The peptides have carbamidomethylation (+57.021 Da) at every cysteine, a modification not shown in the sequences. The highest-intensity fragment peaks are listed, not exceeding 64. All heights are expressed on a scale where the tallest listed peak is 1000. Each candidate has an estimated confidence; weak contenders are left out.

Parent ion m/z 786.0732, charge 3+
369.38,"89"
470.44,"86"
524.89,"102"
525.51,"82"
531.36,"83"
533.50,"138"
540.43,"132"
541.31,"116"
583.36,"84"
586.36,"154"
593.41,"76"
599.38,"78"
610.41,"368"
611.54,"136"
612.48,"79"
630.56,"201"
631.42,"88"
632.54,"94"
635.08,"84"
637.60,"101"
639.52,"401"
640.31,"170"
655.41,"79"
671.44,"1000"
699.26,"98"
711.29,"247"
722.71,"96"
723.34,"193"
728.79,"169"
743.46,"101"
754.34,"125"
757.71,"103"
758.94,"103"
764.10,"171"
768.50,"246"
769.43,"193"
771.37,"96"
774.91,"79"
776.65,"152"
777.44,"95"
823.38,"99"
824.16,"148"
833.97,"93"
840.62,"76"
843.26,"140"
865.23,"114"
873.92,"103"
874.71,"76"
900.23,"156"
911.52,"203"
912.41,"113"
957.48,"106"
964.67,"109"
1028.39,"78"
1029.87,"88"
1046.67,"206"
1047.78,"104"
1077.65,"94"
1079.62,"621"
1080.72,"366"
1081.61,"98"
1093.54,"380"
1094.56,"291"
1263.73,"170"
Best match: ATQEELQRHPSPAAETPPLQR
Est. probability: 0.90
Lower-ranked matches: nothing close
Mods: none | Precursor error: +2.0 ppm | Explained intensity: 40% | Bond coverage: 7 of 20 | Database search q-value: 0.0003 | Measured neutral mass: 2355.198 Da | Stretches of unproven order: A1-Q3, E4-L6, Q7-H9, P10-S11, P12-A13, E15-T16, P17-R21
Labelled peaks: y10 = 1079.62, b11^2+ = 639.52, b9 = 1093.54, y5 = 610.41, y10 M+1 = 1080.72, b9 M+1 = 1094.56, y8 = 911.52, b13^2+ = 723.34, y12 = 1263.73, y15^2+ = 843.26, y5 M+1 = 611.54, y10^2+ = 540.43, y8 M+1 = 912.41, b16^2+ = 873.92, b15^2+ or y7-NH3 = 823.38, y12^2+ = 632.54, b6-NH3 = 655.41, y18^2+ = 1028.39, y7 = 840.62, y5-NH3 = 593.41

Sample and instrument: Sample: Canis lupus familiaris. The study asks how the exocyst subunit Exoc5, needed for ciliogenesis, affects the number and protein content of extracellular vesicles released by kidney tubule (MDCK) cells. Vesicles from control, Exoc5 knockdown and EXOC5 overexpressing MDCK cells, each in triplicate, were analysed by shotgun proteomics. Enzyme used for proteolysis: trypsin. The data come from LTQ Orbitrap Elite. Low-resolution MS/MS; allow 0.5 m/z on fragment masses.